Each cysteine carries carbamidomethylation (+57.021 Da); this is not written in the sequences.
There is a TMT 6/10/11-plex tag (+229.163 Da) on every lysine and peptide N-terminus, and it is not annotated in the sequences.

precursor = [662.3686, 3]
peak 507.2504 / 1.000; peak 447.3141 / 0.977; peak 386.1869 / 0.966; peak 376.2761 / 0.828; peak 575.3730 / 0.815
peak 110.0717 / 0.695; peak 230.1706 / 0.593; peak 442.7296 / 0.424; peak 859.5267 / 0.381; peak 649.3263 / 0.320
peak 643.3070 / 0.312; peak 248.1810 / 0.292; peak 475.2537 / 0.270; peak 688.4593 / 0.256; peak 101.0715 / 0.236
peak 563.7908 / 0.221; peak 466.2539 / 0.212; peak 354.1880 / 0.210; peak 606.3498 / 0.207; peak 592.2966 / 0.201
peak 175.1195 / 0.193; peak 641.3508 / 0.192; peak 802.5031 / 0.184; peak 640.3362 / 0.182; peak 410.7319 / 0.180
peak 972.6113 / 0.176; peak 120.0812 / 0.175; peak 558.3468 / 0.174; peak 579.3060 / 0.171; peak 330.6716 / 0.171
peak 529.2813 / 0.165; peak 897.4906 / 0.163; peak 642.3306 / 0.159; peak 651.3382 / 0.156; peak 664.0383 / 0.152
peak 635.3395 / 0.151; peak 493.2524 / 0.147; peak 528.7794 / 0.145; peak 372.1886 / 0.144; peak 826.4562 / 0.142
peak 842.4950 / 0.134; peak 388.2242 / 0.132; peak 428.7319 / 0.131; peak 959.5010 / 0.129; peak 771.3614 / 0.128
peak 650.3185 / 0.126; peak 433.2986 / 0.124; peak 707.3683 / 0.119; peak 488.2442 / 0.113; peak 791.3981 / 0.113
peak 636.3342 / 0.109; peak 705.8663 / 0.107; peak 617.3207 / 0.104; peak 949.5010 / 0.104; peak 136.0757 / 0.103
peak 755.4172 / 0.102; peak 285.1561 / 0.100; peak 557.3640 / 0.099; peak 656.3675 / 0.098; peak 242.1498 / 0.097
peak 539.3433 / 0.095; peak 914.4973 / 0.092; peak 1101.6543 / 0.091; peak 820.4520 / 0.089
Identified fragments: y1 (376.2761); y2 (447.3141); y3 (575.3730); y4 (688.4593); y5 (802.5031); y6 (859.5267); y7 (972.6113); y8 (1101.6543); b3 (643.3070); b4 (771.3614); b4^2 (386.1869); b5^2 (442.7296); b6^2 (507.2504); b7^2 (563.7908); b8^2 (592.2966); b9^2 (649.3263); b10^2 (705.8663); y3-18 (557.3640); y3-17 (558.3468); y6-17 (842.4950); b2-18 (488.2442); b3-64 (579.3060); b4-64 (707.3683); b5-64 (820.4520); b6-64 (949.5010); precursor-18^3 (656.3675); internal QL (242.1498); internal LGN (285.1561); imm. Q (101.0715); imm. H (110.0717); whole tag (230.1706)
ID: M(ox)EHQLELGNLQAK (confidence 99%)
PTMs: oxidation on M1
Molecular formula: C80[13C]8H147N21[15N]2O26S
Calculated monoisotopic mass: 1984.0817 Da
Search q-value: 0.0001
Species: Rattus norvegicus
Residues the ladder does not order: M1-H3

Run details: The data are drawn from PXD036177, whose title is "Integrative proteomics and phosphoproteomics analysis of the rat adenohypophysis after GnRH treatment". The sample analysed here came from Rattus norvegicus. Sample details: material: adenohypophysis; multiplexed conditions: negative control and GnRH (gonadorelin) treated. The digest was prepared with trypsin. Mass spectrometer: Q Exactive HF. Fragmentation method: HCD.